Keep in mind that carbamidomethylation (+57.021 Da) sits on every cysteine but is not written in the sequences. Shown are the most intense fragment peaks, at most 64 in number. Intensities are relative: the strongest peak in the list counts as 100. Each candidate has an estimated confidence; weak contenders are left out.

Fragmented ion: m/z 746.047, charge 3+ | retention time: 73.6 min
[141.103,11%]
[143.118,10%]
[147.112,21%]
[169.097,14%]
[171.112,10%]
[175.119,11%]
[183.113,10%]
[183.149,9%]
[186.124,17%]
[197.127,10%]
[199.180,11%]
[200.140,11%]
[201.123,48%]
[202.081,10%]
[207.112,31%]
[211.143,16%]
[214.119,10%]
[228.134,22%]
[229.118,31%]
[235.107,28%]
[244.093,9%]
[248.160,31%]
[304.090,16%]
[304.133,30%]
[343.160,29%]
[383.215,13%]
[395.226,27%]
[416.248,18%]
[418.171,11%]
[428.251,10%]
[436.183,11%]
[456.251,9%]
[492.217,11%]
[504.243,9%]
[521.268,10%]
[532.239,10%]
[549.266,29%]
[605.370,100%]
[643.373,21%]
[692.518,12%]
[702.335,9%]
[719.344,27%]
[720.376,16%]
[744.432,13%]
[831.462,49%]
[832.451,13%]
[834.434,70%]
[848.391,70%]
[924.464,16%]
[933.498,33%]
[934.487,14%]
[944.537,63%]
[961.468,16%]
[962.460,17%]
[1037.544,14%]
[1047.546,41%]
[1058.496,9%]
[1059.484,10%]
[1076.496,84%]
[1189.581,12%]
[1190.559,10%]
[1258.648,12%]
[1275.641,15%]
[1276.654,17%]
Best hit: GYRDINEIDINVNDPLFTK
Assignment confidence: confident, 99%
Close rivals: none
PTMs: none
Theoretical neutral mass: 2235.1172 Da
Explained intensity: 56%
Cleavages seen: 12 of 18
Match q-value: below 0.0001
Species: Bos taurus
Neutral mass: 2235.119 Da
Matched peaks: y1 at 147.112, y2 at 248.160, y3 at 395.226, y5 at 605.370, y7 at 834.434, y8 at 933.498, y9 at 1047.546, y11 at 1275.641, b4 at 492.217, b6 at 719.344, b7 at 848.391, b8 at 961.468, b9 at 1076.496, b10 at 1189.581, b9-H2O at 1058.496, int PL-CO at 183.149, int NV-CO at 186.124, int IN-CO at 200.140, int DI-CO at 201.123, int PL at 211.143, int NV at 214.119, int IN at 228.134, int DI at 229.118, int NE at 244.093, int DIN at 343.160, y11 isotope at 1276.654
Likely interfering peptide: SFSNIISTLNPTAK (2+, m/z 746.91): b2 at 235.107, y4 at 416.248, b4 at 436.183, b5 at 549.266, y6 at 643.373, y9 at 944.537

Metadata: The biological material was derived from Bos taurus. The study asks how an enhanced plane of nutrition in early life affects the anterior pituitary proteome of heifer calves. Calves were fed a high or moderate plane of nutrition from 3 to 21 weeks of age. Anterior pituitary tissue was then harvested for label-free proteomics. Recorded for this sample: material: anterior pituitary; time: 21 weeks of age. The digest was prepared with trypsin. Instrument: Q Exactive HF; fragmentation: HCD.